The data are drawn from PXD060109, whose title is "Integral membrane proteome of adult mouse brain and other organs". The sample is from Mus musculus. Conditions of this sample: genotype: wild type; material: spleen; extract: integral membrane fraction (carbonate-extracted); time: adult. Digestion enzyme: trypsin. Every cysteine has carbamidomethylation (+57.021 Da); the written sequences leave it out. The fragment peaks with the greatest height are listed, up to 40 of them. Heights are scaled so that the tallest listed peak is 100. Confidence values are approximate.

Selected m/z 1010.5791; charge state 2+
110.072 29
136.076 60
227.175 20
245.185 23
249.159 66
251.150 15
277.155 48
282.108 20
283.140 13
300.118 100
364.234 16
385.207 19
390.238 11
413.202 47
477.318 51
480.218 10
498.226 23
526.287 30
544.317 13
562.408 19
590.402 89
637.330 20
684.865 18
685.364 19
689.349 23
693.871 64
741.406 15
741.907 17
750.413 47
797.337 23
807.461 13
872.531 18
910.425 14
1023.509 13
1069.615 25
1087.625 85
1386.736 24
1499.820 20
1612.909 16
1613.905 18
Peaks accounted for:
245.19,y2 +IL
227.18,b2 +LL
477.32,b4 +IH
590.40,b5 +I
872.53,b8 +PGQ
1087.63,b10 +SQ
544.32,b10++
1386.74,b13 +PSD
693.87,b13++
1499.82,b14 +L
750.41,b14++
1612.91,b15 +L
390.24,y3-H2O
1069.62,b10-H2O
684.87,b13-H2O++
685.36,b13-NH3++
741.41,b14-H2O++
741.91,b14-NH3++
562.41,a5
249.16,LY-CO internal
251.15,IH internal
277.16,LY internal
282.11,PSD-H2O internal
283.14,PGQ internal
300.12,PSD internal
364.23,LIH internal
413.20,PSDL internal
498.23,PGQSQ internal
526.29,PSDLL internal
689.35,PSDLLY internal
110.07,immonium H
136.08,immonium Y
1613.91,b15 iso1
Putative peptide: LLIHIPGQSQPSDLLYIL [99%]
PTMs: none
Error: +1.6 ppm
Explained intensity: 91%
Bond coverage: 9 of 17
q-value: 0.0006
Stretches of unproven order: I3-H4, P6-Q8, S9-Q10, P11-D13